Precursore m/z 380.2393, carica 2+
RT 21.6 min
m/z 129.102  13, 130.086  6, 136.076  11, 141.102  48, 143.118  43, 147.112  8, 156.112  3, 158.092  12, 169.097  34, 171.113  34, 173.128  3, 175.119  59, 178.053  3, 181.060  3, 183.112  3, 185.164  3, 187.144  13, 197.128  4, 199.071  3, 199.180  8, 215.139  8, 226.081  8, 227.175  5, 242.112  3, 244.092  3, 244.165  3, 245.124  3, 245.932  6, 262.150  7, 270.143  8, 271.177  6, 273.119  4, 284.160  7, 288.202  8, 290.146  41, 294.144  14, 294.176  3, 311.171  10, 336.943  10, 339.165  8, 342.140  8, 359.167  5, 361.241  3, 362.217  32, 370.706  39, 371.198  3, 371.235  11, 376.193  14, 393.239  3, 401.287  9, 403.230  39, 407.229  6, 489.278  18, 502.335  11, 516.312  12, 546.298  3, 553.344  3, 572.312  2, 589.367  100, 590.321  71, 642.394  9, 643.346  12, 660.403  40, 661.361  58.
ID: VASTLLR
Probability correct: 99%
Competing matches: none
Mods: none; Elemental formula: C33H62N10O10; Theoretical neutral mass: 758.4650 Da; Mass error: -1.3 ppm; Intensity explained: 35%; Bond coverage: 6 of 6; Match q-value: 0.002; Protein's organism: Dictyostelium discoideum
Annotation: [(143.118, "a2"), (158.092, "y1-NH3"), (171.113, "b2"), (175.119, "y1"), (271.177, "y2-NH3"), (288.202, "y2"), (371.235, "precursor-H2O^2"), (401.287, "y3"), (502.335, "y4"), (589.367, "y5"), (642.394, "y6-H2O"), (660.403, "y6")]

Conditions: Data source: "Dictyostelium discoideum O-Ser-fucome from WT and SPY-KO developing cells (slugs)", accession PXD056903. Species of origin: Dictyostelium discoideum. Recorded for this sample: strain: AX3; genotype: wild type; treatment: immunoprecipitation with anti-O-Ser-fucose antibody; extract: anti-FOS immunoprecipitate. Digested with trypsin. Instrument = Q Exactive Plus; fragmentation = HCD.